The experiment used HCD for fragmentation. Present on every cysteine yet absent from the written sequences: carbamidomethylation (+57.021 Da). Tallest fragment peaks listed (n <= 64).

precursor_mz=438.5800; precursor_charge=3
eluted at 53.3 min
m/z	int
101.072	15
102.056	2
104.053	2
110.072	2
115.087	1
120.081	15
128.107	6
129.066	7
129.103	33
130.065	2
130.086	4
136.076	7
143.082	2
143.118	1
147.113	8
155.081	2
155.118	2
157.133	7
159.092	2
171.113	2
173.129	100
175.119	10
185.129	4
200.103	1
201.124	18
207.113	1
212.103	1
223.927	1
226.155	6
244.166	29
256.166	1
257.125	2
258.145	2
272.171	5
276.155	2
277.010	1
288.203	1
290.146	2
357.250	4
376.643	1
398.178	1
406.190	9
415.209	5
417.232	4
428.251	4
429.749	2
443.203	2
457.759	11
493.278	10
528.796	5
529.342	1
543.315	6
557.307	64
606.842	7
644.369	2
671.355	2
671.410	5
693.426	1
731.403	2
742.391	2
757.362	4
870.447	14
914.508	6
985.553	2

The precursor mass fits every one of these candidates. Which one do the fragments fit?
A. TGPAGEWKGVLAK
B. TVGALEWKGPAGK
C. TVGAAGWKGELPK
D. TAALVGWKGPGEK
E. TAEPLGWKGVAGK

Answer: C

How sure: 99%
Fragment matches: 101.072 -> internal-GA-CO; 102.056 -> imm E; 115.087 -> internal-AA-CO; 129.066 -> internal-GA; 129.103 -> y1-H2O; 130.086 -> y1-NH3; 143.082 -> internal-AA; 147.113 -> y1; 159.092 -> imm W; 173.129 -> a2; 200.103 -> internal-GAA; 201.124 -> b2; 226.155 -> y2-H2O; 244.166 -> y2; 257.125 -> internal-GAAG; 258.145 -> b3; 357.250 -> y3; 428.251 -> internal-KGEL; 457.759 -> y8 2+; 493.278 -> y9 2+; 528.796 -> y10 2+; 543.315 -> y5; 557.307 -> y11 2+; 606.842 -> y12 2+; 671.410 -> y6; 914.508 -> y8; 985.553 -> y9